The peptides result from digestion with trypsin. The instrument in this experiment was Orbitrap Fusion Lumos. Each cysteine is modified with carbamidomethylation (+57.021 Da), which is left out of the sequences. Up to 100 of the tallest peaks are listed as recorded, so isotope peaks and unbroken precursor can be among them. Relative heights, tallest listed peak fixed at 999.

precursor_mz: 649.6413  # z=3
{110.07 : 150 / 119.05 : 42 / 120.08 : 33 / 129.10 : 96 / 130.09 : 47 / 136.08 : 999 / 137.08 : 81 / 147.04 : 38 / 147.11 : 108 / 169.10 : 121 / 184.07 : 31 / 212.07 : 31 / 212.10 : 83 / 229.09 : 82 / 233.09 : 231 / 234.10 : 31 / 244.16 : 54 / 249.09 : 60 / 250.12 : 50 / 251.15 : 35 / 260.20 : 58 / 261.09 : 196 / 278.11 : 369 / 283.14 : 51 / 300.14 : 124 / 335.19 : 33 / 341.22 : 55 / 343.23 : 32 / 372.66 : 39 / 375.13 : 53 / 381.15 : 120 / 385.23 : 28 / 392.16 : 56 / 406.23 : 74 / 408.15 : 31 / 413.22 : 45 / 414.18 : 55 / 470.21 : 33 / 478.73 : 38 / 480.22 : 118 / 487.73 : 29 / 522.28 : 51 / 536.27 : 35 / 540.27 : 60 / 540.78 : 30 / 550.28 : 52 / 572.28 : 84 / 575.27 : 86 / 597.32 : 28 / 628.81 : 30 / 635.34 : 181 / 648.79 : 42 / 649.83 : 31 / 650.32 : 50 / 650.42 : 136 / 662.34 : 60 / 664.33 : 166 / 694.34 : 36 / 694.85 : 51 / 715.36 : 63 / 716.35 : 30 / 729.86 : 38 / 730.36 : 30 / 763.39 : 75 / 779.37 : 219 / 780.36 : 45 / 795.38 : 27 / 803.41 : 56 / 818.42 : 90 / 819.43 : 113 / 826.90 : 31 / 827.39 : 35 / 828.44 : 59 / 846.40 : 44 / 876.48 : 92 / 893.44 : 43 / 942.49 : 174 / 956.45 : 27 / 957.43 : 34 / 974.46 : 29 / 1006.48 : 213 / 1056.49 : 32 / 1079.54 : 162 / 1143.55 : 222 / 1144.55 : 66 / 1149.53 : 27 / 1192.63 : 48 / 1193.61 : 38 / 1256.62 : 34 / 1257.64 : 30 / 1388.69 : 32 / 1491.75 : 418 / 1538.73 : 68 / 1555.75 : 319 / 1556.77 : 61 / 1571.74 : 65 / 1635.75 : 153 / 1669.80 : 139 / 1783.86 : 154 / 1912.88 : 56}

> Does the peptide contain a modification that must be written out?
Yes, specifically oxidation on M14.

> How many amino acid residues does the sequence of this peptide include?
The peptide is 16 residues long.

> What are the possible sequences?
YNNPAMLHNIDQEM[Oxidation]LK (prob. 0.99)

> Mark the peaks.
mz,ion
110.07,imm. H
129.10,y1-H2O
130.09,y1-NH3
136.08,imm. Y
137.08,imm. Y iso1
147.11,y1
169.10,internal PA
212.10,internal NP
229.09,internal NN
250.12,a2
251.15,internal LH
260.20,y2
261.09,b2-NH3
278.11,b2
283.14,internal NPA
300.14,internal PAM
343.23,y3-CH4SO
375.13,b3-NH3
392.16,b3
413.22,internal PAML
480.22,internal HNID
536.27,y4
572.28,y9++
628.81,y10++
662.34,y11-CH4SO++
664.33,y5
694.34,y11++
715.36,y6-CH4SO
729.86,y12++
730.36,y12++ iso1
779.37,y6
826.90,y14-NH3++
828.44,y7-CH4SO
942.49,y8-CH4SO
1006.48,y8
1079.54,y9-CH4SO
1143.55,y9
1144.55,y9 iso1
1192.63,y10-CH4SO
1256.62,y10
1491.75,y13-CH4SO
1538.73,y13-NH3
1555.75,y13
1556.77,y13 iso1
1669.80,y14
1783.86,y15

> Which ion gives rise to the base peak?
What appears at m/z 136.08 is imm. Y, namely the immonium ion of tyrosine.

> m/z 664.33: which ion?
m/z 664.33, ion y5, the last 5 residues (QEMLK), charge 1+.

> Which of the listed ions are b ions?
b2 and b3.